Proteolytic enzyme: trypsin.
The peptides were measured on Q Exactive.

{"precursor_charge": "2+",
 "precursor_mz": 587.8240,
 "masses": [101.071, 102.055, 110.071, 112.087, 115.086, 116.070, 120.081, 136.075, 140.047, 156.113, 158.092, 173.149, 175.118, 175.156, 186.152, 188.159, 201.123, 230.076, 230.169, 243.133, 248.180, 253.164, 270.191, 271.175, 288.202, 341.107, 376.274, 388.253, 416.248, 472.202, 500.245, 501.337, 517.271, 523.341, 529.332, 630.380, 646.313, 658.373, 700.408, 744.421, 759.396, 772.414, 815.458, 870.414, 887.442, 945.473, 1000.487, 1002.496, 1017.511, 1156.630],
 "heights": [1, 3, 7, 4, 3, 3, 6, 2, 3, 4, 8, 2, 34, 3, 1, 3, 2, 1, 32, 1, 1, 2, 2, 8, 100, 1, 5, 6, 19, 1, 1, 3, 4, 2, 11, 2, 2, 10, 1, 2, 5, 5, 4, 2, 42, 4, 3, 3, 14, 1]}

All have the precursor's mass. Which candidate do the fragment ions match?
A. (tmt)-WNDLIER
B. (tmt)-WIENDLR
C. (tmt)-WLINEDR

B, which is (tmt)-WIENDLR. The matched b and y ions number 3 for A, 10 for B and 5 for C.

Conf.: high, 99%
Ion assignments:
- 175.118: y1
- 288.202: y2
- 517.271: y4
- 646.313: y5
- 759.396: y6
- 416.248: b1
- 529.332: b2
- 658.373: b3
- 772.414: b4
- 887.442: b5
- 158.092: y1-NH3
- 270.191: y2-H2O
- 271.175: y2-NH3
- 500.245: y4-NH3
- 870.414: b5-NH3
- 388.253: a1
- 501.337: a2
- 630.380: a3
- 744.421: a4
- 230.076: ND internal
- 243.133: IE internal
- 472.202: IEND internal
- 102.055: imm E
- 112.087: imm R-NH3
- 230.169: intact tag